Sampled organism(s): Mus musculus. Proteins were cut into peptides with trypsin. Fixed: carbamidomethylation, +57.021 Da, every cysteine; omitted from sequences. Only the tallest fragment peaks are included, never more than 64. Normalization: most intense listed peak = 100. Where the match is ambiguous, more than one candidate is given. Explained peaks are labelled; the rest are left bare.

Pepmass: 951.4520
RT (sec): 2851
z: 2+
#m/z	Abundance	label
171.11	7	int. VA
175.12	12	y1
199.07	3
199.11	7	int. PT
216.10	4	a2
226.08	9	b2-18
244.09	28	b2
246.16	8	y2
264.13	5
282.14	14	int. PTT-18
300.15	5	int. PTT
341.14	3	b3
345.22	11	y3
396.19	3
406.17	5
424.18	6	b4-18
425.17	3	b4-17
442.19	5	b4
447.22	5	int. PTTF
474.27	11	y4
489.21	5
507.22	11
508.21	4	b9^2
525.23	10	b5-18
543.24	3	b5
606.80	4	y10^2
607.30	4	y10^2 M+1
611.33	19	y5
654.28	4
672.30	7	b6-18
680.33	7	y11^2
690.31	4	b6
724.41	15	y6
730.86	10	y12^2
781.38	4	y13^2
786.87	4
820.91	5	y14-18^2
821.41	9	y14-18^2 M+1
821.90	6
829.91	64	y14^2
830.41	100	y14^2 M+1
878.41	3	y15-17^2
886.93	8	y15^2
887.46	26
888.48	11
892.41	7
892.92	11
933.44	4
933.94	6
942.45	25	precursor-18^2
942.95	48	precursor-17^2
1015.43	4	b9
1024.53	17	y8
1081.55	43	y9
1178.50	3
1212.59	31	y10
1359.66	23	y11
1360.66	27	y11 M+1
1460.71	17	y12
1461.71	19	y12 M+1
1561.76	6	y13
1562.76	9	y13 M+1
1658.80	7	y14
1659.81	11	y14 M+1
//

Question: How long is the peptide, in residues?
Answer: A total of 16 residues.

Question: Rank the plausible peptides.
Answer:
1) ENPTTFMGHYLHEVAR	99%

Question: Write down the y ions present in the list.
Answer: y1, y2, y3, y4, y5, y6, y8, y9, y10, y11, y12, y13, y14 and y15.

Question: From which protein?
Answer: Albumin (Alb, P07724), residues 153 to 168.

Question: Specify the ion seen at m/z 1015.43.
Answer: The ion observed at m/z 1015.43 is b9. It represents the first 9 residues (ENPTTFMGH), charge 1+.

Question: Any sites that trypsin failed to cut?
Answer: It has none.